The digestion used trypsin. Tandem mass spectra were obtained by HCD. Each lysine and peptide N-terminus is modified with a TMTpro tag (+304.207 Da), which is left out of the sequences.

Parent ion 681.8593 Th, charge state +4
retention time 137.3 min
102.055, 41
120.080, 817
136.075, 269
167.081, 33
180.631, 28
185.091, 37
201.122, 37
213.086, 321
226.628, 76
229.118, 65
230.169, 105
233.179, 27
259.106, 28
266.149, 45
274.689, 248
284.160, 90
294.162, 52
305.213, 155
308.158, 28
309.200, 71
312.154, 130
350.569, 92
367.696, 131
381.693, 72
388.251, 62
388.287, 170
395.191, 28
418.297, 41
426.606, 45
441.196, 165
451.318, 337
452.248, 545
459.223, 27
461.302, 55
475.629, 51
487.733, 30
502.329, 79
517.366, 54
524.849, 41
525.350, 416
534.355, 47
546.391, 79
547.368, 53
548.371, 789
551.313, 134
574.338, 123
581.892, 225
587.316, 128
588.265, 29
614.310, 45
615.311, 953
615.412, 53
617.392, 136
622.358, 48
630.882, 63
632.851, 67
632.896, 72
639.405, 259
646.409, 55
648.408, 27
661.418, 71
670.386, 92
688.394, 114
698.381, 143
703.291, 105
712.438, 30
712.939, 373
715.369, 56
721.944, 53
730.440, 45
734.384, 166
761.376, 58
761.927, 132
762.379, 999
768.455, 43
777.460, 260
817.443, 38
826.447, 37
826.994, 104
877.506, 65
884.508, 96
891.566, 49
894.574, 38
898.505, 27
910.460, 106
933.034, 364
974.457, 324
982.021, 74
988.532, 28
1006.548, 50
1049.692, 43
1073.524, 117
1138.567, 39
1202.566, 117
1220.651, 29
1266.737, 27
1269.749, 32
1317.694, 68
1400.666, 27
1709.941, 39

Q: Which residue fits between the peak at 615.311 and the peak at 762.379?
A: For a gap of 147.068, the match is phenylalanine (F), with residue mass 147.068.

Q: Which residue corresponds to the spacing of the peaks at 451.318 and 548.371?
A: They sit 97.053 apart, and that matches proline (P) (residue mass 97.053).

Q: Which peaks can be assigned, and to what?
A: 451.318: y1 +K, 548.371: y2 +P, 274.689: y2++, 715.369: y3 +S[Phospho], 574.338: y4++ +K, 630.882: y5++ +I, 688.394: y6++ +D, 761.927: y7++ +F, 826.447: y8++ +E, 982.021: y11++ +PDV, 452.248: b1 +M[Oxidation], 615.311: b2 +Y, 762.379: b3 +F, 974.457: b5 +PD, 1073.524: b6 +V, 1202.566: b7 +E, 617.392: y3-H3PO4, 309.200: y3-H3PO4++, 1049.692: y4-H3PO4, 525.350: y4-H3PO4++, 581.892: y5-H3PO4++, 639.405: y6-H3PO4++, 712.939: y7-H3PO4++, 777.460: y8-H3PO4++, 817.443: y8-H2O++, 826.994: y9-H3PO4++, 884.508: y10-H3PO4++, 933.034: y11-H3PO4++, 551.313: b2-CH4SO, 698.381: b3-CH4SO, 910.460: b5-CH4SO, 1138.567: b7-CH4SO, 1400.666: b9-CH4SO, 587.316: a2, 734.384: a3, 185.091: internal PD-CO, 201.122: internal VE-CO, 213.086: internal PD, 229.118: internal VE, 312.154: internal PDV, 441.196: internal PDVE, 459.223: internal FPDV, 546.391: internal IK, 588.265: internal PDVEF, 661.418: internal DIK, 703.291: internal PDVEFD, 102.055: imm E, 120.080: imm F, 136.075: imm Y, 305.213: tag ion

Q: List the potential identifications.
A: M[Oxidation]YFPDVEFDIKS[Phospho]PK, 0.99

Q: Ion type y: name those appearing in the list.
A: y1, y2, y3, y4, y5, y6, y7, y8 and y11.